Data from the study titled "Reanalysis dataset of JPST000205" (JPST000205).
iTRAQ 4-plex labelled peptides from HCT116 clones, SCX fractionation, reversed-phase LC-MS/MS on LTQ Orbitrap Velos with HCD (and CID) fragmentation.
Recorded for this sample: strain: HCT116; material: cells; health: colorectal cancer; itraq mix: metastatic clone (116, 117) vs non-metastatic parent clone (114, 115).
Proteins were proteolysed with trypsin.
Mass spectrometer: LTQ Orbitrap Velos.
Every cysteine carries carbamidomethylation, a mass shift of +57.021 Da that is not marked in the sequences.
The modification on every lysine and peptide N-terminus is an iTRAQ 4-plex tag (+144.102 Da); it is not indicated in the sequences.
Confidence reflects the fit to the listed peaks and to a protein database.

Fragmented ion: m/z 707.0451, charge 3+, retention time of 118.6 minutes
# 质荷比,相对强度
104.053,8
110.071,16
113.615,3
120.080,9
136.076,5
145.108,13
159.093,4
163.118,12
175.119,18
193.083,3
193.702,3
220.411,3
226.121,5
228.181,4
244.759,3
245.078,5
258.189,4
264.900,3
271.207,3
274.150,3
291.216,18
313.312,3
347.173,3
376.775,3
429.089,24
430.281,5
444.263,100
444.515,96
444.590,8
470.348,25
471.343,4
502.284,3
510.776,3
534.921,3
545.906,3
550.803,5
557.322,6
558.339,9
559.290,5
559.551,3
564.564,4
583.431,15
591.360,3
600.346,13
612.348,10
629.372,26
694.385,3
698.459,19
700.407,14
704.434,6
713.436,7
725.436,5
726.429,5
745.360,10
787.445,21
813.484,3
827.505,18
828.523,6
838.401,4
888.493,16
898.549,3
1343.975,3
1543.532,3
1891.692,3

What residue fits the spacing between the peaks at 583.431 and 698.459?
Peak-to-peak difference 115.028; matches aspartate (D), residue mass 115.027.

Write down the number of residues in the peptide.
It contains 19 residues.

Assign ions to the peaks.
immonium M	104.05
cleaved tag	145.11
y(1)	175.12
y(4)	430.28
b(3)	470.35
y(5)	558.34
b(4)	583.43
y(6)-NH3	612.35
y(6)	629.37
b(5)	698.46
y(7)	700.41
y(8)	787.45
b(6)	827.51
y(9)	888.49

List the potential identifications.
1) IVILDEADSMTSAAQAALR | 99%

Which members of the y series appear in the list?
y1, y4, y5, y6, y7, y8 and y9.

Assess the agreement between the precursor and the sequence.
The deviation from the calculated m/z of 707.0444 is +1.0 ppm.

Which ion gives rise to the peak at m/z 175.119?
Peak at m/z 175.119, assigned y(1): the last residue (R), charge 1+.

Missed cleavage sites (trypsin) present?
Count: 0.